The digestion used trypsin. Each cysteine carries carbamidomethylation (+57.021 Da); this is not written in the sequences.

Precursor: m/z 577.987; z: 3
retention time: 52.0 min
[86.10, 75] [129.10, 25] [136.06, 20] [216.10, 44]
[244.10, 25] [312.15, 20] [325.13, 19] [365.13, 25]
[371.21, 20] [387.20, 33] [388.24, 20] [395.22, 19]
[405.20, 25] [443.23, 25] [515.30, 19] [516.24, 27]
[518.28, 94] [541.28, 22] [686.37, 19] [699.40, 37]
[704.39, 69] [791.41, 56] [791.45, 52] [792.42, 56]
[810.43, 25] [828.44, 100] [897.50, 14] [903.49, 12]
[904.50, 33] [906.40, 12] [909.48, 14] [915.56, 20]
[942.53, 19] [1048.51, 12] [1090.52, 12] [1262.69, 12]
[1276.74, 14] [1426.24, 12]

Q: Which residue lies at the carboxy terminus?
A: K, lysine.

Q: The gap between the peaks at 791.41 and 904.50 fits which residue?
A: Gap of 113.09 observed, consistent with residue mass 113.08 for leucine or isoleucine (L/I).

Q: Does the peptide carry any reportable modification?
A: None.

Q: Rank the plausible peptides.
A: SQLKLEEISSVIEEK 99%

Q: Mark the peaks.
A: 405.20 (y3) | 518.28 (y4) | 704.39 (y6) | 791.41 (y7) | 904.50 (y8) | 216.10 (b2) | 699.40 (b6) | 828.44 (b7) | 686.37 (y6-H2O) | 387.20 (y7-H2O++) | 810.43 (b7-H2O)

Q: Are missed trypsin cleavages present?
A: The enzyme failed to cut after K4, giving a count of 1.

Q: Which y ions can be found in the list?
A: y3, y4, y6, y7 and y8.